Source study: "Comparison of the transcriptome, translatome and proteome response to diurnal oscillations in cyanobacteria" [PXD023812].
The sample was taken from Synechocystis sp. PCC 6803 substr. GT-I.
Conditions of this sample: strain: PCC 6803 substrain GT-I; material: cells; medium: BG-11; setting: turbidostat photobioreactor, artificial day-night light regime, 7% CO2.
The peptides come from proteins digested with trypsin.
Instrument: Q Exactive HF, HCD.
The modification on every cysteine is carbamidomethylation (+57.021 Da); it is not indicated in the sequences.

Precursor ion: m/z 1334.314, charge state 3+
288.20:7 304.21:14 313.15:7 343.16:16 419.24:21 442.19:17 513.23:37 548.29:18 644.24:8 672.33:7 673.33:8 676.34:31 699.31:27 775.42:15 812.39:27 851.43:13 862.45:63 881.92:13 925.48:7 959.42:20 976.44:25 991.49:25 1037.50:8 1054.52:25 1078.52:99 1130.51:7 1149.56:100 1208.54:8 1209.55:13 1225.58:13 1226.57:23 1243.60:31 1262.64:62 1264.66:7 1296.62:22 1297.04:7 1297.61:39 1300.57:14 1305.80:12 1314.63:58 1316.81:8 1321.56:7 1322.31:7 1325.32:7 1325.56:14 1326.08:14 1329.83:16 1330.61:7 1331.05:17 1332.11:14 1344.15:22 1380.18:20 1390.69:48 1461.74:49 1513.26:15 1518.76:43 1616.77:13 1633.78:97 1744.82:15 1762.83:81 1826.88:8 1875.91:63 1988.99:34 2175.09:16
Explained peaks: 288.20 -> y2 +LR, 419.24 -> y3 +M, 548.29 -> y4 +E, 676.34 -> y5 +Q, 775.42 -> y6 +V, 862.45 -> y7 +S, 991.49 -> y8 +E, 1078.52 -> y9 +S, 1149.56 -> y10 +A, 1262.64 -> y11 +L, 1390.69 -> y12 +Q, 1461.74 -> y13 +A, 1518.76 -> y14 +G, 1633.78 -> y15 +N[+0.9840], 1762.83 -> y16 +E, 881.92 -> y16++, 1875.91 -> y17 +L, 1988.99 -> y18 +L, 2175.09 -> y19 +W, 1344.15 -> y24++, 1513.26 -> y28++, 343.16 -> b3 +VEN, 976.44 -> b9, 1130.51 -> b11 +PG, 1243.60 -> b12 +L, 1314.63 -> b13 +A, 1826.88 -> b18, 1616.77 -> y15-NH3, 1744.82 -> y16-H2O, 672.33 -> b6-H2O, 959.42 -> b9-NH3, 1225.58 -> b12-H2O, 1226.57 -> b12-NH3, 1296.62 -> b13-H2O, 1297.61 -> b13-NH3, 313.15 -> PSQ internal, 442.19 -> PSQE internal, 513.23 -> PSQEA internal, 699.31 -> PSQEAW internal
Top hit: VENLSFGDNPGLAPSQEAWLLEN[+0.9840]GAQLASESVQEMLR, 0.99
Modifications: deamidation on N23
Intensity explained: 81%
Bonds covered: 23 of 36
Protein: Slr0719 protein (slr0719, Q55201)
Protein's organism: Synechocystis sp.
Neutral mass: 3999.920 Da
Stretches of unproven order: V1-N3, L4-N9, P10-G11, P14-A18, L36-R37